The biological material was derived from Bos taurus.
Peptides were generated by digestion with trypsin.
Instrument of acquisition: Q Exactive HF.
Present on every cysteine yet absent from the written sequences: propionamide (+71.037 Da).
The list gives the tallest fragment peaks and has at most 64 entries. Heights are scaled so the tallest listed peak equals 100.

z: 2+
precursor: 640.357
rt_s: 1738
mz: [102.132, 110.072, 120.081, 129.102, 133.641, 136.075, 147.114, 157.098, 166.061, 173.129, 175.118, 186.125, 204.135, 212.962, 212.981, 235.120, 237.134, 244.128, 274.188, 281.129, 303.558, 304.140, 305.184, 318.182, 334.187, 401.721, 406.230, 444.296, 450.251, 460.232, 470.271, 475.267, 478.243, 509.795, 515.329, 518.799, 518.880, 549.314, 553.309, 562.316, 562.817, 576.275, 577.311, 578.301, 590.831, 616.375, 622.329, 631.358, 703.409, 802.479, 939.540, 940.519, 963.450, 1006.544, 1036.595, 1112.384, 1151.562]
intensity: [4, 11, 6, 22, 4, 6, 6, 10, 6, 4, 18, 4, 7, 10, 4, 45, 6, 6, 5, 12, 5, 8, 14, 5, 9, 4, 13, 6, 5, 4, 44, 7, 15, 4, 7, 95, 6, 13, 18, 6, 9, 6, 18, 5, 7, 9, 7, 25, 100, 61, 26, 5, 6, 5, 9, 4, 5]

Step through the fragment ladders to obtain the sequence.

The precursor m/z of 640.357 at charge 2+ translates to a neutral mass of 1278.699 Da.

y ions: C-terminus first, starting mass water plus a proton (19.018):
y1 175.118: +156.100 = R
y2 274.188: +99.070 = V
y4 444.296: +170.108 = a gap that could be A + V, or G + L/I
y5 515.329: +71.033 = A
y6 616.375: +101.046 = T
y7 703.409: +87.034 = S
y8 802.479: +99.070 = V
y9 939.540: +137.061 = H
y10 1036.595: +97.055 = P
What is left from the last y ion to MH+: 243.11 = a gap that could be D + K, or G + W

b series, N-terminal residue first, counted from a proton (1.007):
b 157.098: +156.091 = a gap that could be R, or G + V
b 244.128: +87.030 = S
b 478.243: +234.115 = a gap that could be A + Y, or F + S, or H + P
b 577.311: +99.068 = V
b 1006.544: +429.233 = an open gap
Delta (MH+ - H2O - last b): 255.15 = a gap that could be R + V

From these steps alone: [156.091 Da]SPHVSTA[170.108 Da]VR.

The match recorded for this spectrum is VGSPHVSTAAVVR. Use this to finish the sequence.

156.091 = VG (calculated 156.090)
170.108 = AV (calculated 170.106)
The peptide's calculated mass is 1278.704 Da.

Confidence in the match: 99%
Matched peaks:
  110.07 imm(H)
  129.10 a2
  157.10 b2
  175.12 y1
  235.12 internal-PH
  237.13 internal-HV
  244.13 b3
  274.19 y2
  334.19 internal-PHV
  444.30 y4
  460.23 b5-H2O
  470.27 y9^2
  478.24 b5
  509.80 y10-H2O^2
  515.33 y5
  518.80 y10^2
  549.31 a6
  553.31 b12^2
  562.32 y11^2
  577.31 b6
  590.83 y12^2
  616.38 y6
  631.36 p-H2O^2
  703.41 y7
  802.48 y8
  939.54 y9
  1006.54 b11
  1036.60 y10